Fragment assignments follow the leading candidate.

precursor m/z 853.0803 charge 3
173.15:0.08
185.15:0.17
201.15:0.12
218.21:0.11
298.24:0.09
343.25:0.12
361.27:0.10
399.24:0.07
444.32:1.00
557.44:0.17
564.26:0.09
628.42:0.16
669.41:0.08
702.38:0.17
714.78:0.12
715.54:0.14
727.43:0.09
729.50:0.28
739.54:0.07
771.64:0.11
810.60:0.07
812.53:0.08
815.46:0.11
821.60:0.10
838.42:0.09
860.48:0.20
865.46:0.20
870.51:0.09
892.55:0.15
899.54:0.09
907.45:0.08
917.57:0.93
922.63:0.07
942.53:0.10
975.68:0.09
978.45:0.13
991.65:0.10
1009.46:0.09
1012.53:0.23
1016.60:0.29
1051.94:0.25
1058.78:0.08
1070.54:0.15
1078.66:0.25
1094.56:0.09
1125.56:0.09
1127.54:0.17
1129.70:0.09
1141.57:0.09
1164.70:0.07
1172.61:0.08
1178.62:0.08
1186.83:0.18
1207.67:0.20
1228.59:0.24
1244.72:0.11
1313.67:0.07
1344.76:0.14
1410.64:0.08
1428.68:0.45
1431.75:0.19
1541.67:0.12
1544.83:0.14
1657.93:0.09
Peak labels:
a2 173.15
b2 201.15
y2 218.21
b4-H2O 399.24
y4 444.32
y5 557.44
b5 564.26
y6 628.42
b12++ or y19+++ 714.78
b6 727.43
y7 729.50
b13++ 771.64
b7-NH3 838.42
y8 860.48
y9-H2O 899.54
y9 917.57
b8 942.53
y10 1016.60
b9 1070.54
b10 1127.54
y11 1129.70
y12 1244.72
b11 1313.67
b12-H2O 1410.64
b12 1428.68
b13 1541.67
Peptide call: AESEFYKSQGWDLVGMTAIPEAK (0.99)
PTMs: none | Formula: C115H173N27O37S | Error: -0.6 ppm | Residues the ladder does not order: A1-E2, S3-F5, K7-S8, P20-E21, A22-K23

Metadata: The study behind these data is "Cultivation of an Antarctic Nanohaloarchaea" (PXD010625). Experimental condition: run type: fraction series; organism: Candidatus Nanohaloarchaeum antarcticus with Halorubrum lacusprofundi (enrichment co-culture); material: cells (whole cell protein extract); extract: SDS-PAGE gel slice, in-gel trypsin digest; fraction: gel slice below 52 kDa. Proteins were digested with trypsin. Spectrometer: Orbitrap Fusion Lumos. Fragment masses are of low resolution, good to about 0.5 m/z.